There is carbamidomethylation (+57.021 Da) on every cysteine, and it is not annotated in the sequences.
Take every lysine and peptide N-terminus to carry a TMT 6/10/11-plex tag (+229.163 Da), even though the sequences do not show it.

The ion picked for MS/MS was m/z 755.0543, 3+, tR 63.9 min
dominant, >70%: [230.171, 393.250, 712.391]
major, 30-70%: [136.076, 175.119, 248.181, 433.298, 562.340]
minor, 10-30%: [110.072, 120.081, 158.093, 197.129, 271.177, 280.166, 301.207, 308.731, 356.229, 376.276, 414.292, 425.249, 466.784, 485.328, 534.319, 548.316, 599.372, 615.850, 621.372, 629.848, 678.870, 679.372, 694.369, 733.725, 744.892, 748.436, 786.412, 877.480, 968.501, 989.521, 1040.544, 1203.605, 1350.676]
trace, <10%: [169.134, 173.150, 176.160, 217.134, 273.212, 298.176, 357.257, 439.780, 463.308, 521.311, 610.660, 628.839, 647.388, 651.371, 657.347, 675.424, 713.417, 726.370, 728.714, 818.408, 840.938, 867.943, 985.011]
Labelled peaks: 175.119: y1 +R, 425.249: b3^2+ +M[Oxidation]KD, 726.370: b7^2+, 158.093: y1-17, 271.177: y2-17, 647.388: y5-64, 694.369: y5-17, 748.436: y6-64, 877.480: y7-64, 1040.544: y8-64, 1203.605: y9-64, 1350.676: y10-64, 733.725: precursor-64^3+, 120.081: imm(F), 136.076: imm(Y), 230.171: intact tag
Candidate: M[Oxidation]KDFYYETM[Oxidation]YILR
Confidence in the match: 0.90
Alternatives: none close
Formula: C99[13C]8H161N19[15N]2O28S2 | Backbone bonds with an ion: 3 of 12 | Protein: Small ribosomal subunit protein bS6 (rpsF, Q31SC5) | Protein's organism: Synechococcus elongatus | Observed mass: 2262.141 Da | Order not fixed by the main ion series: M1-D3, F4-E7, T8-L12

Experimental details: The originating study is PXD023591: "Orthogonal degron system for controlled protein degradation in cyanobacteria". The sample is from Synechococcus elongatus PCC 7942 = FACHB-805. Recorded for this sample: strain: PCC 7942; method: TMT labelling, nanoLC-MS/MS Q Exactive HF-X, HCD DDA; mixed conditions: uninduced, 2 h induced, 4 h induced degron system (3 replicates each). The proteins had been digested by trypsin.